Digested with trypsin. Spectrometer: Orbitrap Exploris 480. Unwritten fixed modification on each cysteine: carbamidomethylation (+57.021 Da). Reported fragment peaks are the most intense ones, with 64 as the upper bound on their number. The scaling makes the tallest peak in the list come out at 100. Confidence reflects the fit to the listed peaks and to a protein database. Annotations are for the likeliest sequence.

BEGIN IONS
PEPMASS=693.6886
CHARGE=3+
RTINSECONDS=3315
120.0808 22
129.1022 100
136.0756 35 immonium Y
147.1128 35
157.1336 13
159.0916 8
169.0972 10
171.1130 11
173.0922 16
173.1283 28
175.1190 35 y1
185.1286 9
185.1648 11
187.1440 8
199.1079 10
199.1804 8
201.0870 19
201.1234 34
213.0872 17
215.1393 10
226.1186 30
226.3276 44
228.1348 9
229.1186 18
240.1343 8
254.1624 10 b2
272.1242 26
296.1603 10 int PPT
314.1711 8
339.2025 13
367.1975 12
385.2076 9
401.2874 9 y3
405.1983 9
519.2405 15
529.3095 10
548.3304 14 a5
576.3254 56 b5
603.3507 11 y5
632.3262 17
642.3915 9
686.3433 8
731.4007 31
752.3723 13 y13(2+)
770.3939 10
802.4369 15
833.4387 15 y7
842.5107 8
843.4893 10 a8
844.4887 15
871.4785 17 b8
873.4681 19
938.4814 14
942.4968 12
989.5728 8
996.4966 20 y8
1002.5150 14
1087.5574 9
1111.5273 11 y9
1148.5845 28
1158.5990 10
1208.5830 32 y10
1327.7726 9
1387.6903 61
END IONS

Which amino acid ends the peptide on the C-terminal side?
R (arginine).

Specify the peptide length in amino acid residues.
Residue count: 18.

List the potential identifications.
RPPPQPPTPDYTESDILR 99%

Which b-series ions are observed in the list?
b2, b5 and b8.

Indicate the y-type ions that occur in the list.
y1, y3, y5, y7, y8, y9, y10 and y13.

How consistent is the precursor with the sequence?
Theory gives m/z 693.6884; the error is then +0.3 ppm.